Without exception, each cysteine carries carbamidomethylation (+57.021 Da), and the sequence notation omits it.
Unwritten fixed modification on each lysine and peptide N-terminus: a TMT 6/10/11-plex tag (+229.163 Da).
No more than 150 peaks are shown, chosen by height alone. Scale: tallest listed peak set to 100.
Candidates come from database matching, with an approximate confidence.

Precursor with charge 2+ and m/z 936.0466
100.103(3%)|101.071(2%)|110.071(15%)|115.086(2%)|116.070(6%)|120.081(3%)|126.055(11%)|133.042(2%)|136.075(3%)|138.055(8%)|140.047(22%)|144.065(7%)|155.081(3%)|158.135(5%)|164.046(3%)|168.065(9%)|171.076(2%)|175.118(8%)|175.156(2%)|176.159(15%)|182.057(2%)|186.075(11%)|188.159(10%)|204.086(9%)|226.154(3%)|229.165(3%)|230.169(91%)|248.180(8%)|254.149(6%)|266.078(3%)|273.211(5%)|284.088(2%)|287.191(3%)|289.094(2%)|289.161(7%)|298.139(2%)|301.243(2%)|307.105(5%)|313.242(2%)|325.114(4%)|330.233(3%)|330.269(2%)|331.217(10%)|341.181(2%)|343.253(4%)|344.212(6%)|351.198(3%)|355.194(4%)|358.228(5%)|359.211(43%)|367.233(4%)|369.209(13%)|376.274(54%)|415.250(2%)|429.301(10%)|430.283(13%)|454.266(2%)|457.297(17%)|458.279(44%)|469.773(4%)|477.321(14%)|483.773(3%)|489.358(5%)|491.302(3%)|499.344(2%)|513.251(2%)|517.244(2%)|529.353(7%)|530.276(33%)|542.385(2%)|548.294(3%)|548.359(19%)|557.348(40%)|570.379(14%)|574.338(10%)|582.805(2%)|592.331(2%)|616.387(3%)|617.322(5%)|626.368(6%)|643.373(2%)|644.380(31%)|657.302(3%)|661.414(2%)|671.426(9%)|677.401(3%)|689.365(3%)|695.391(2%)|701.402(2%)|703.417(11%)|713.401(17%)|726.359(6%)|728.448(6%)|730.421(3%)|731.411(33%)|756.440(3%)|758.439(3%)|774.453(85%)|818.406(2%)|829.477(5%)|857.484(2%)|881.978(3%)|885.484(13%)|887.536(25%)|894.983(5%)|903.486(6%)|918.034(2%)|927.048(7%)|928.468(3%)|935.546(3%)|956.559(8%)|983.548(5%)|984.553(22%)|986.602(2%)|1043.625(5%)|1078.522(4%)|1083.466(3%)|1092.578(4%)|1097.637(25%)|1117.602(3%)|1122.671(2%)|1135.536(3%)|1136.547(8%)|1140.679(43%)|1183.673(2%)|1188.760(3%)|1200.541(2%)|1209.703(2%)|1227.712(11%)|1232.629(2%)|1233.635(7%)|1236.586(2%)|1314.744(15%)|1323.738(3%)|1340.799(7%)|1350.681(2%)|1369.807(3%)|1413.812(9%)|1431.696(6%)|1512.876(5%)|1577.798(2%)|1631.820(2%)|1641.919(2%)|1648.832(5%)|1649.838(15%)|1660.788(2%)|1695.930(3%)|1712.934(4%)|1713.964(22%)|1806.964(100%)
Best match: EVVSSPGVLPEATK
Est. probability: 99%
Other contenders: none found
Formula: C78[13C]8H145N17[15N]2O26 | Calculated monoisotopic mass: 1870.0817 Da | Precursor error: -1.6 ppm | Bonds covered: 13 of 13 | From protein: FERM, RhoGEF and pleckstrin domain-containing protein 2 (NEMVEDRAFT_v1g216385, A7SRN5) | Protein positions: 725-738 | Organism: Nematostella vectensis
What each peak is: 376.274 y1, 477.321 y2, 548.359 y3, 677.401 y4, 774.453 y5, 887.536 y6, 986.602 y7, 1043.625 y8, 1140.679 y9, 1227.712 y10, 1314.744 y11, 1413.812 y12, 1512.876 y13, 359.211 b1, 458.279 b2, 557.348 b3, 644.380 b4, 731.411 b5, 885.484 b7, 984.553 b8, 1097.637 b9, 1323.738 b11, 756.440 y5-H2O, 1122.671 y9-H2O, 1209.703 y10-H2O, 626.368 b4-H2O, 713.401 b5-H2O, 331.217 a1, 430.283 a2, 529.353 a3, 616.387 a4, 703.417 a5, 956.559 a8, 927.048 parent-H2O^2, 155.081 int. PG, 254.149 int. PGV, 298.139 int. PEA, 341.181 int. SPGV, 367.233 int. PGVL, 230.169 tag ion

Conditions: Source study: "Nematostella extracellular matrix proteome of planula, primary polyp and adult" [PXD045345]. Sample source (organism): Nematostella vectensis. The sample: material: decellularized mesoglea (extracellular matrix). Digestion of the proteins employed trypsin. Instrument used: Q Exactive.